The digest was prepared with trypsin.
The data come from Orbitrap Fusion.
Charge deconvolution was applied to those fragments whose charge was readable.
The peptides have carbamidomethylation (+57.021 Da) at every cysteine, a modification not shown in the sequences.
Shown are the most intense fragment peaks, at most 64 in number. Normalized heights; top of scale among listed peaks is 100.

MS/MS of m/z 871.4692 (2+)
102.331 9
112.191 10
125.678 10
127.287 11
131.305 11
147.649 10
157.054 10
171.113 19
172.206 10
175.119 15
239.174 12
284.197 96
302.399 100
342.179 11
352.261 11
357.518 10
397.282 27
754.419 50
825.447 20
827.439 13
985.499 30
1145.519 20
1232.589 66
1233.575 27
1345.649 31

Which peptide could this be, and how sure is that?
GLILLSCGTYYNVIR
Posterior probability: 0.99

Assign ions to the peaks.
b3 = 284.197 | y10 = 1232.589 | y11 = 1345.649 | y8 = 985.499 | b4 = 397.282 | y9 = 1145.519 | b2 = 171.113 | y1 = 175.119 | y6 = 827.439